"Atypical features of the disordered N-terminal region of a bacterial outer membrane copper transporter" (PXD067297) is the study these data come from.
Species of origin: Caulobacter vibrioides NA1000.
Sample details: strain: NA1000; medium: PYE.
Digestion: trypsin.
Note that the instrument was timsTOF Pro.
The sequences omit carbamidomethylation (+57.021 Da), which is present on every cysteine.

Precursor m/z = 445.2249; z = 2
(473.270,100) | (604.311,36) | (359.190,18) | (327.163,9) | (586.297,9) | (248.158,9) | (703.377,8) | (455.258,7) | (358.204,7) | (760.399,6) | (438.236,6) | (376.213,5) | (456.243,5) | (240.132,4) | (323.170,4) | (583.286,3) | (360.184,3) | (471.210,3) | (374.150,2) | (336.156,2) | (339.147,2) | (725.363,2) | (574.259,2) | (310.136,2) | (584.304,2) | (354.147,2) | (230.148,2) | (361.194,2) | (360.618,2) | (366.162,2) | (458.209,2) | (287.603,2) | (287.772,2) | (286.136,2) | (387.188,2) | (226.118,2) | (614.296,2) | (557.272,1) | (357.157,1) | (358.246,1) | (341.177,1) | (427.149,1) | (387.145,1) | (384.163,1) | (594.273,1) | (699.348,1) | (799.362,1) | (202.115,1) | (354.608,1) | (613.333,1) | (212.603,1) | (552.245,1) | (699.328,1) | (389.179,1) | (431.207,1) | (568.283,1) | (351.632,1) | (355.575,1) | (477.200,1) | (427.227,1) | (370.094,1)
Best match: EGVMPQTK (confidence 99%)
Modified residues: none | Chemical formula: C37H64N10O13S | Calculated mass: 888.4375 Da | Intensity explained: 74% | Bond coverage: 6 of 7 | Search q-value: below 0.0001 | Protein: Large ribosomal subunit assembly factor BipA (bipA, A0A0H3C6J8) | Neutral mass: 888.435 Da | Stretches of unproven order: T7-K8
Peak identities: [(226.12, "internal-PQ"), (230.15, "y2-H2O+"), (248.16, "y2+"), (286.14, "b3+"), (327.16, "internal-PQT"), (357.16, "internal-MPQ"), (358.20, "y3-H2O+"), (359.19, "y3-NH3+"), (376.21, "y3+"), (455.26, "y4-H2O+"), (456.24, "y4-NH3+"), (473.27, "y4+"), (586.30, "y5-H2O+"), (604.31, "y5+"), (703.38, "y6+"), (760.40, "y7+")]